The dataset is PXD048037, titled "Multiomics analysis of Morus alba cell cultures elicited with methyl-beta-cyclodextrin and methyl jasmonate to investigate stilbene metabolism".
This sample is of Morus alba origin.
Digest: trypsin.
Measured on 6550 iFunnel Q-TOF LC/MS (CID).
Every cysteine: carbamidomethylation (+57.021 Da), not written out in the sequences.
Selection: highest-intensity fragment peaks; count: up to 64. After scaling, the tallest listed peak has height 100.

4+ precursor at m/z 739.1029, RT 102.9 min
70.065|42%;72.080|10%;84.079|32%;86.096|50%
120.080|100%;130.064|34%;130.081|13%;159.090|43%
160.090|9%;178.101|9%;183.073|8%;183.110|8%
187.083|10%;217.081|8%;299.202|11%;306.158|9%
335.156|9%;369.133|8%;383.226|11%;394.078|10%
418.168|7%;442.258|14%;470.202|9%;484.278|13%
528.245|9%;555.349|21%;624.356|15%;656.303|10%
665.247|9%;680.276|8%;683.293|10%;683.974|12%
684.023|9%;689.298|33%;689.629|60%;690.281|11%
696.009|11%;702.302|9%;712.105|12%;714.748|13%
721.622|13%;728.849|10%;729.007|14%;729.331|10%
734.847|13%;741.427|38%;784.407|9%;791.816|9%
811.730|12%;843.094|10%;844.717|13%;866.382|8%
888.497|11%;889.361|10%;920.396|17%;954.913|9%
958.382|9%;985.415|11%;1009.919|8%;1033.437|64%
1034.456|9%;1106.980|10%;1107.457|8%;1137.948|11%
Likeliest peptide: KEIALWFPEGTVNWQSNAHPWIYE and a potassium ion in place of a proton (+37.956 Da), position not fixed by the fragments [30%]
Peak identities: [(70.065, "Imm-P"), (72.080, "Imm-V"), (84.079, "Imm-K-NH3"), (86.096, "Imm-L/I"), (120.080, "Imm-F"), (159.090, "Imm-W"), (442.258, "b4"), (484.278, "b8-H2O 2+"), (555.349, "b5"), (734.847, "p-NH3 4+"), (741.427, "b6"), (791.816, "y12 2+"), (888.497, "b7"), (920.396, "y15 2+"), (1033.437, "y17 2+"), (1106.980, "y18 2+")]